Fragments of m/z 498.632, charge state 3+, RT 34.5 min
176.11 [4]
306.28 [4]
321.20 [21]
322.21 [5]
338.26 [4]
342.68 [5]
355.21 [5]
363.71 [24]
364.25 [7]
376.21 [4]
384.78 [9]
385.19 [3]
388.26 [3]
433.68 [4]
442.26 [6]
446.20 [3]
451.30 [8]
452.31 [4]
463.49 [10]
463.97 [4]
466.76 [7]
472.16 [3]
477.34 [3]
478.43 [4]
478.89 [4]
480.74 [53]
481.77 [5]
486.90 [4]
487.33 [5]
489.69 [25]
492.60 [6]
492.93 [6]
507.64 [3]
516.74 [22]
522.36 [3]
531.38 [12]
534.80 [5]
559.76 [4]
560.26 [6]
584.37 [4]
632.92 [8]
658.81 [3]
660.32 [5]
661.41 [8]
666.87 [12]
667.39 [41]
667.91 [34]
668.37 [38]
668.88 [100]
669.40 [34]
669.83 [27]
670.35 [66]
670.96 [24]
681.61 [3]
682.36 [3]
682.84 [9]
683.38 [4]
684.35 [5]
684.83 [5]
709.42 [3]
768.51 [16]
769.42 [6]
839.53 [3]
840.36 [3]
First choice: (tmtpro)-AHGRPGYK(tmtpro) [0.90]
Mods: a TMTpro tag on the N-terminus and a TMTpro tag on K8
Molecular formula: C55[13C]14H110N16[15N]4O16
From protein: Aminopeptidase Y (Arg, Lys, Leu preference) (KY5_6276c, A0A291QII5)
Location: 72-79
Taxon: Streptomyces formicae
Residues the ladder does not order: H2-R4, P5-Y7
Annotated peaks: {"363.71": "b4++", "376.21": "b1", "384.78": "y4++", "451.30": "y1", "559.76": "y7++", "768.51": "y4", "769.42": "y4 isotope"}

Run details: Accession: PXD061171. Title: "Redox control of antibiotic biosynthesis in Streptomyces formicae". The sample was taken from Streptomyces formicae. Experimental condition: material: whole-cell biomass; medium: SFM agar; time: 5 days growth. enzyme=trypsin. The measurements used Orbitrap Eclipse as the mass spectrometer and CID for fragmentation. Fragment m/z values are accurate only to about 0.5.